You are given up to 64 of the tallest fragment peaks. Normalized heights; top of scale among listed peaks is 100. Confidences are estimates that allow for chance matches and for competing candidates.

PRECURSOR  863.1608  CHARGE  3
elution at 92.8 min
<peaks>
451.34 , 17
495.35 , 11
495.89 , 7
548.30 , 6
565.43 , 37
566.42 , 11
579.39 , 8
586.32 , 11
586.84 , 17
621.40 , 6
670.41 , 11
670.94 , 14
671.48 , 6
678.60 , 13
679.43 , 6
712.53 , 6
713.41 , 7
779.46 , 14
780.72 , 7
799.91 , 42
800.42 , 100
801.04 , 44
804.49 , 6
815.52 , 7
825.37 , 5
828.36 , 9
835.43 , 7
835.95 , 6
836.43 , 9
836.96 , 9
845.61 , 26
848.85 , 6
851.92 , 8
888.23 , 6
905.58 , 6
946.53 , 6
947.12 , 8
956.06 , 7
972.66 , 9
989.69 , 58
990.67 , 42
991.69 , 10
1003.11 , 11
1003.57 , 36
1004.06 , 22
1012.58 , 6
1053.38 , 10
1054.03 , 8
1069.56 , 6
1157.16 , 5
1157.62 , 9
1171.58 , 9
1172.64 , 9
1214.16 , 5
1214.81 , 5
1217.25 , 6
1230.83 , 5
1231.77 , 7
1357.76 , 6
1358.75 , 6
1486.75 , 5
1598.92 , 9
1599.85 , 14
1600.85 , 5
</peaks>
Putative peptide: [TMTpro]-YGGTFQNVSVQLPITLNK[TMTpro] - 0.99
Monoisotopic mass: 2586.4667 Da
Error: -2.4 ppm
Matched intensity: 50%
Source protein: AP-2 complex subunit alpha-2 (AP2A2, O94973)
Residues: 808-825
Protein's organism: Homo sapiens
Observed mass: 2586.461 Da
Peaks accounted for: {"451.34": "y1", "495.35": "y6²⁺", "548.30": "y2-NH3", "565.43": "y2", "566.42": "y2 M+1", "586.32": "b8²⁺", "670.41": "b10-H2O²⁺", "678.60": "y3", "779.46": "y4", "800.42": "b12²⁺", "815.52": "y12²⁺", "946.53": "b15-H2O²⁺", "972.66": "y6-NH3", "989.69": "y6", "990.67": "y6 M+1", "1003.11": "b16-H2O²⁺", "1003.57": "y15²⁺", "1171.58": "b8", "1230.83": "y8", "1357.76": "b10", "1598.92": "b12"}

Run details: The sample under study is from Homo sapiens. The sample: material: cultured cells; mixed conditions: mesothelioma patient-derived cell lines 7T, 8T, 13T and healthy primary control cells. Digest: trypsin. The peptide ions were fragmented by CID; the mass spectrometer was Orbitrap Fusion Lumos. Low-resolution MS/MS; allow 0.5 m/z on fragment masses.